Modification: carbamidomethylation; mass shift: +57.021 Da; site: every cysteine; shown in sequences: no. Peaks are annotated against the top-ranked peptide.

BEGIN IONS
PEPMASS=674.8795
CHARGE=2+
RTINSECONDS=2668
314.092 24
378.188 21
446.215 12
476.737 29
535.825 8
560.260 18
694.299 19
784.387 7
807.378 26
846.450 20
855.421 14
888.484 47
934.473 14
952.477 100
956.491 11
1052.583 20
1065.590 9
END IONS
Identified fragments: y6 = 784.387 | y7 +A = 855.421 | y8 +P = 952.477 | y8++ = 476.737 | y8-CH4SO = 888.484 | y8-H2O = 934.473
ID: ALVLPAYDM(+15.99)VLK
Match probability: 90%
Chemical formula: C63H105N13O17S | Calculated mass: 1347.7472 Da | Precursor mass error: -2.0 ppm | Backbone bonds with an ion: 3 of 11 | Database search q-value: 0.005 | Taxon: Caulobacter vibrioides | Measured neutral mass: 1347.744 Da | Residues the ladder does not order: A1-L4, Y7-K12

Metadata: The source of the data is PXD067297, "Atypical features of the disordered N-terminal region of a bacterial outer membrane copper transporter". Organism of origin: Caulobacter vibrioides NA1000. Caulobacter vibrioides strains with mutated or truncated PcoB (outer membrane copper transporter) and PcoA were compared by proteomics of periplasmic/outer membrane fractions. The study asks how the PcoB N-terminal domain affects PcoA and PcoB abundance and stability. Conditions of this sample: strain: NA1000; medium: PYE. Enzyme: trypsin. Note that the instrument was timsTOF Pro.